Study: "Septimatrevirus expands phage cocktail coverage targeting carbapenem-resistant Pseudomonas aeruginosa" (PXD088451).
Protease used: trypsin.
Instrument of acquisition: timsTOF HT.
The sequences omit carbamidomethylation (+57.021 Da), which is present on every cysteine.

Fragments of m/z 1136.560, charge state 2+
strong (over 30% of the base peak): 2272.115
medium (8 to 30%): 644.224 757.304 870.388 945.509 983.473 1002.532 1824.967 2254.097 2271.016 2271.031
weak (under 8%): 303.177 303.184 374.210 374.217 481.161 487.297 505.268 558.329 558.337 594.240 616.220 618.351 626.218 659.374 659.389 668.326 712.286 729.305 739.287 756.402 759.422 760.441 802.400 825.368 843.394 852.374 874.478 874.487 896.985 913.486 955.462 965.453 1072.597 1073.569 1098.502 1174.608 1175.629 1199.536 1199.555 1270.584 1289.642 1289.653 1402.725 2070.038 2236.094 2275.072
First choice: SDYDYLLLDTAGANTTALAQR - confident
PTMs: none
Elemental formula: C98H154N26O36
Theoretical neutral mass: 2271.1019 Da
Cleavages seen: 17 of 20
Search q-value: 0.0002
Annotation:
303.177	y2
374.217	y3
481.161	b4
487.297	y4
505.268	DYLL internal
558.337	y5
616.220	a5
626.218	b5-H2O
644.224	b5
659.389	y6
729.305	a6
739.287	b6-H2O
757.304	b6
760.441	y7
852.374	b7-H2O
870.388	b7
874.478	y8
945.509	y9
965.453	b8-H2O
983.473	b8
1002.532	y10
1073.569	y11
1098.502	b9
1174.608	y12
1199.555	b10
1270.584	b11
1289.642	y13
1402.725	y14
2070.038	y19
2272.115	parent